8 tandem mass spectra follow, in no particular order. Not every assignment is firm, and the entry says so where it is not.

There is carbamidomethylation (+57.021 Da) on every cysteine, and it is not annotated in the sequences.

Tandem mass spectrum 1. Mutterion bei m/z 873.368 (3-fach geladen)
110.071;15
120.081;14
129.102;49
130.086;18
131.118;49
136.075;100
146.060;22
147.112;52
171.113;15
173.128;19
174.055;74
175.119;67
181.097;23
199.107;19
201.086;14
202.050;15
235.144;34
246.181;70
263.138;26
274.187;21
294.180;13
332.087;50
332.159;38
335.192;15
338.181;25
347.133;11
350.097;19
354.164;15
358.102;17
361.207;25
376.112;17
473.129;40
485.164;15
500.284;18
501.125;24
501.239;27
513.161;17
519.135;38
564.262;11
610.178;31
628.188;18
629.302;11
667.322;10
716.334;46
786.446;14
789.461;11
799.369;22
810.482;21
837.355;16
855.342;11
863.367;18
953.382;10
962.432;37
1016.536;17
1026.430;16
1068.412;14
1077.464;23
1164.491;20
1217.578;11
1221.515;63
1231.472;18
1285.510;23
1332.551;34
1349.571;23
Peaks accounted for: no ion series assigned
First choice: not identified

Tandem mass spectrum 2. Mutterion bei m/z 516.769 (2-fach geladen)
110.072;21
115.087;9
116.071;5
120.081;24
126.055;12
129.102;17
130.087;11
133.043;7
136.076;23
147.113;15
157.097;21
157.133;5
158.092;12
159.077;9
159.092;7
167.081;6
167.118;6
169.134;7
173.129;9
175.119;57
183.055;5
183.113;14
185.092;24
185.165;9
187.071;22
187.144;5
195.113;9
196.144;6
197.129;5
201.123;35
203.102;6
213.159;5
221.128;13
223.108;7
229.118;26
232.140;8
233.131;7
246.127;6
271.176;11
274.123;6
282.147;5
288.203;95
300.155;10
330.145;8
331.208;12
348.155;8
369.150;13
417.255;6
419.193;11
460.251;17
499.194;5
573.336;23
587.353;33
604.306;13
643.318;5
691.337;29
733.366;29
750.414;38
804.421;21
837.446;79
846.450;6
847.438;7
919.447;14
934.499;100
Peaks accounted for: 158.092: y1-NH3, 175.119: y1, 201.123: a2, 229.118: b2, 271.176: y2-NH3, 288.203: y2, 604.306: y5, 691.337: y6, 804.421: y7, 919.447: y8
First choice: LDLSSNDLR
Assignment confidence: 95%
PTMs: none

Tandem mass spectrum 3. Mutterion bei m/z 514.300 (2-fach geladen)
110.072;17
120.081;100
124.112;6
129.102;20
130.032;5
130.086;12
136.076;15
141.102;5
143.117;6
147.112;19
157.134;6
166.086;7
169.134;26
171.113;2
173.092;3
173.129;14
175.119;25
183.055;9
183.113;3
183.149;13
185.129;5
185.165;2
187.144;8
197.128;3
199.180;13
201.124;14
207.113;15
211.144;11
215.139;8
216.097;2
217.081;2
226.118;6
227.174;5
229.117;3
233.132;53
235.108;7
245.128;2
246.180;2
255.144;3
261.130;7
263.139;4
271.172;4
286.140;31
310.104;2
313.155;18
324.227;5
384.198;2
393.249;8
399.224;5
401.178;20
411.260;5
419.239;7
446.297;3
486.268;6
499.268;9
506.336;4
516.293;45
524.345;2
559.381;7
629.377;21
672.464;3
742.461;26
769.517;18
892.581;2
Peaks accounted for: 120.081: Imm-F, 175.119: y1, 286.140: b3, 324.227: internal ILP, 399.224: b4, 419.239: y3, 499.268: y4-NH3, 516.293: y4, 629.377: y5, 742.461: y6
First choice: DGIILPPFR
Assignment confidence: 85%
Competing matches: something else (confidence 15%)
PTMs: none

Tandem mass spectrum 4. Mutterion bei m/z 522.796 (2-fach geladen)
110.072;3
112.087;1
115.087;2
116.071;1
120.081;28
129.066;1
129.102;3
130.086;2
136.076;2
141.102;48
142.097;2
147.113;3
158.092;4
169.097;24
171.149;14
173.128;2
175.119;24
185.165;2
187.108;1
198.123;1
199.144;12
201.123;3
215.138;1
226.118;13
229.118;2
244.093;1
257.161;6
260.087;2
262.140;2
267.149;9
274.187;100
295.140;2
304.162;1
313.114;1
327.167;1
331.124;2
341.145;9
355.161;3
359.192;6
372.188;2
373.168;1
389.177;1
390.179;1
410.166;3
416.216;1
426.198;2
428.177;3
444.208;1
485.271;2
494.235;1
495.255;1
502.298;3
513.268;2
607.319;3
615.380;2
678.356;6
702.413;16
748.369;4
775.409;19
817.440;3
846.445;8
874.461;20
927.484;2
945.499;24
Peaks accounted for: no ion series assigned
First choice: none found

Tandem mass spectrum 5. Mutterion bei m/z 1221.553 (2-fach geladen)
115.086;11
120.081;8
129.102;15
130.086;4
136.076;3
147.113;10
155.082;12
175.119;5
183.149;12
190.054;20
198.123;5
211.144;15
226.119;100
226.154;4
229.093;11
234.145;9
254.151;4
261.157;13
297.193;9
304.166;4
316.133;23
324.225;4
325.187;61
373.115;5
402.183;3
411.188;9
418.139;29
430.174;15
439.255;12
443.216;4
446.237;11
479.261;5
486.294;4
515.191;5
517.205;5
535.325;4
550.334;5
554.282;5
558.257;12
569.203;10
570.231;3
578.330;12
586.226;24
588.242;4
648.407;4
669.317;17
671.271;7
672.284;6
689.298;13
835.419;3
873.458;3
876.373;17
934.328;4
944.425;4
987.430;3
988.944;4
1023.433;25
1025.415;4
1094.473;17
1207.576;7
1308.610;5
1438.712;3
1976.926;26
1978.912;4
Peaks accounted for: no ion series assigned
First choice: none found

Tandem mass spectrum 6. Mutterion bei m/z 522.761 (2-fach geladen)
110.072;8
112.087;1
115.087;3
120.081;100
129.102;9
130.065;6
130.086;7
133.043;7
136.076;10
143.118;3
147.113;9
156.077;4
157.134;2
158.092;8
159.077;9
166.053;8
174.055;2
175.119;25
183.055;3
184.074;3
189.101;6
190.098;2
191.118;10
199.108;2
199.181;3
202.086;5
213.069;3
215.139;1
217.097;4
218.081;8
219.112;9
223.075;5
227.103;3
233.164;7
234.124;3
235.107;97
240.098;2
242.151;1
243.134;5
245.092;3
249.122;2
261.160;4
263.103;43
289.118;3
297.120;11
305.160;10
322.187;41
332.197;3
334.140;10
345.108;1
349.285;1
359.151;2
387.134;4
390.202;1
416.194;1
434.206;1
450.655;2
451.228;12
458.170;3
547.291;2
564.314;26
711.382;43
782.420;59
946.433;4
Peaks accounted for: no ion series assigned
First choice: not identified

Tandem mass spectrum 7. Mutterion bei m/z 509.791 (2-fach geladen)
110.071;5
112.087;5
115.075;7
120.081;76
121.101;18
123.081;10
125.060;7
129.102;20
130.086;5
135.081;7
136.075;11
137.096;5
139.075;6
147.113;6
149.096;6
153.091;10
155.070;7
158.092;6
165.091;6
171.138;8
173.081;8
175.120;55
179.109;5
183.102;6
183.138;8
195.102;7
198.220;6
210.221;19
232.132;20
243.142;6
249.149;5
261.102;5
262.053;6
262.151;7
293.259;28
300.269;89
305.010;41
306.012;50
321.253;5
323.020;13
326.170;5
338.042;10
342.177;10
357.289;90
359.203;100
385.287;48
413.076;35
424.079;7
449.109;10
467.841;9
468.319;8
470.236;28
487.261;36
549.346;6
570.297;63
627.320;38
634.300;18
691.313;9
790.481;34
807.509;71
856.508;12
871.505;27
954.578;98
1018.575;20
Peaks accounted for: no ion series assigned
First choice: unknown

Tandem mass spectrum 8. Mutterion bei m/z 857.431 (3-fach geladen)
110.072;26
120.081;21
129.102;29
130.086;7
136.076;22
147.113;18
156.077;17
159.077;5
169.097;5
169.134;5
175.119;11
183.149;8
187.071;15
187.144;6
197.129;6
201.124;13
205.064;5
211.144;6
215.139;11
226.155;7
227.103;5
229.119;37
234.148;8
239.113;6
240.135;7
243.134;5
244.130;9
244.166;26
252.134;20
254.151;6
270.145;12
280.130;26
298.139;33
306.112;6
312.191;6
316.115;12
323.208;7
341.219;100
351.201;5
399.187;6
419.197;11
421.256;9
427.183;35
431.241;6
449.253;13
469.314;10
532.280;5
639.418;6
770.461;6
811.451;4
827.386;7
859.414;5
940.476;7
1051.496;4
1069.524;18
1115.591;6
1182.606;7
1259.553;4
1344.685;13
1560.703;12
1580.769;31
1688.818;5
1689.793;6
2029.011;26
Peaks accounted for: no ion series assigned
First choice: unidentified

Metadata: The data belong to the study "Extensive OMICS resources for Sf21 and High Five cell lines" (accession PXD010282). Organisms in this study: Spodoptera frugiperda and Trichoplusia ni. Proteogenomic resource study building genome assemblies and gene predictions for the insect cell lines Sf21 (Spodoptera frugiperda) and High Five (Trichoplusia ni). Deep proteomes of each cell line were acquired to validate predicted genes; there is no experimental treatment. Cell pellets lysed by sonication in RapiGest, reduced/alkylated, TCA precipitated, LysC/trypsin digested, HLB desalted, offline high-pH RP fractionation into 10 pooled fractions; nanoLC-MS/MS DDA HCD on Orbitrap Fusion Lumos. Protease used: trypsin. Peaks come from MaxQuant's processed lists, in which most multiply charged fragments are given as 1+.